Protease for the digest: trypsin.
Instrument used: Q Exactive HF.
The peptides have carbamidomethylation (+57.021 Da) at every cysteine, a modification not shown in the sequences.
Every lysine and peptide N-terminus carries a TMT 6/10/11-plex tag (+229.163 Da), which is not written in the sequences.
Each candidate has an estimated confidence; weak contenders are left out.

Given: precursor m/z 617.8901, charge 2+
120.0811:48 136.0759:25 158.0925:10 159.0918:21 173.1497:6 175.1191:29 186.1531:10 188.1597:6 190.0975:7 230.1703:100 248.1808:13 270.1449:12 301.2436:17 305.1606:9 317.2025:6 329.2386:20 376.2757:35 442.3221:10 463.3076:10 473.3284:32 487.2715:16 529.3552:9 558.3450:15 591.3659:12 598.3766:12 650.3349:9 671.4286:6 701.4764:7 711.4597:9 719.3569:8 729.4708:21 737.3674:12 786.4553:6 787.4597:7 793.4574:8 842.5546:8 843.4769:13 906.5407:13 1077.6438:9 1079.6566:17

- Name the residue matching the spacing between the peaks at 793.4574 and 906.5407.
  The separation is 113.0833, consistent with leucine or isoleucine (L/I) at residue mass 113.0841.

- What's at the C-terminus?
  R, arginine.

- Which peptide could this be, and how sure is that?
  VISSILAFR - 99%

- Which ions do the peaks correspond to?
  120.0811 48 Imm-F
136.0759 25 n/a
158.0925 10 y1-NH3
159.0918 21 n/a
173.1497 6 n/a
175.1191 29 y1
186.1531 10 n/a
188.1597 6 n/a
190.0975 7 n/a
230.1703 100 whole tag
248.1808 13 n/a
270.1449 12 n/a
301.2436 17 a1
305.1606 9 y2-NH3
317.2025 6 n/a
329.2386 20 b1
376.2757 35 n/a
442.3221 10 b2
463.3076 10 n/a
473.3284 32 n/a
487.2715 16 n/a
529.3552 9 b3
558.3450 15 n/a
591.3659 12 n/a
598.3766 12 b4-H2O
650.3349 9 n/a
671.4286 6 n/a
701.4764 7 a5
711.4597 9 b5-H2O
719.3569 8 n/a
729.4708 21 b5
737.3674 12 n/a
786.4553 6 n/a
787.4597 7 n/a
793.4574 8 y7
842.5546 8 b6
843.4769 13 n/a
906.5407 13 y8
1077.6438 9 n/a
1079.6566 17 n/a

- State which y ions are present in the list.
  y1, y7 and y8.

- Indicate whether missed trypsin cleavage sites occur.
  It has none.

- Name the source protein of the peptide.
  Aminoacylase-1 (Acy1, Q99JW2), residues 222 to 230.